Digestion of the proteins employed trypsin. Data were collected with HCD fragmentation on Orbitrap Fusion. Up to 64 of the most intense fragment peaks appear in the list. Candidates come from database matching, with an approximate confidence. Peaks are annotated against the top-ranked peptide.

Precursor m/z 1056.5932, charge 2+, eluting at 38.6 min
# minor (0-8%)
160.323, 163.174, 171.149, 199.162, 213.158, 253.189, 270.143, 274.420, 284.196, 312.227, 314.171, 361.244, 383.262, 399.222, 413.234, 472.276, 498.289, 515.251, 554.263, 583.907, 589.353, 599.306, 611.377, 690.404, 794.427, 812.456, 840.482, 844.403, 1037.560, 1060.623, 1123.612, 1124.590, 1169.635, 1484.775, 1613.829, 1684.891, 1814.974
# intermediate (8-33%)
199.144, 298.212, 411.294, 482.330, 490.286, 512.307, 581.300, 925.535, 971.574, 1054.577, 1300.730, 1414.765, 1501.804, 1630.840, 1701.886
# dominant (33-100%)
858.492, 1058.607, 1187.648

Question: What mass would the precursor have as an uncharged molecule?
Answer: 2111.172 Da, found by subtracting 1.00728 from the m/z and multiplying the difference by 2.

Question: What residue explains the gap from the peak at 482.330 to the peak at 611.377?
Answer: Gap: 129.047 | Match: glutamate (E) | Residue mass: 129.043

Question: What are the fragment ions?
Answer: y3 +TIK at 361.24, y4 +E at 490.29, y5 +V at 589.35, y6 +T at 690.40, y8 +PA at 858.49, y9 +L at 971.57, y10 +S at 1058.61, y11 +E at 1187.65, y12 +L at 1300.73, y13 +N at 1414.77, y14 +S at 1501.80, y15 +E at 1630.84, y16 +A at 1701.89, y17 +I at 1814.97, b2 +VV at 199.14, b3 +V at 298.21, b4 +I at 411.29, b5 +A at 482.33, b6 +E at 611.38, b8 +SN at 812.46, b9 +L at 925.54, b10 +E at 1054.58, y4-H2O at 472.28, y8-H2O at 840.48, y11-H2O at 1169.64, y14-NH3 at 1484.78, y15-NH3 at 1613.83, b10-NH3 at 1037.56, b11-NH3 at 1124.59, a2 at 171.15, int VI at 213.16, int PAT at 270.14, int VIA at 284.20, int VVI at 312.23, int IAE at 314.17, int VVIA at 383.26, int PATVET at 599.31

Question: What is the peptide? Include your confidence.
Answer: VVVIAESNLESLPATVETIK (very strong, 99%)

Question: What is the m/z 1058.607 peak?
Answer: For m/z 1058.607, the assignment is y10: the last 10 residues (SLPATVETIK), charge 1+.

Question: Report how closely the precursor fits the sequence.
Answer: Referenced to the computed m/z of 1056.5936, the error is -0.3 ppm.

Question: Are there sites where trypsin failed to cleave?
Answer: No.

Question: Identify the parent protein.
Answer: pH-gated potassium channel KcsA (kcsA, A0A0D8FR60), residues 139 to 158.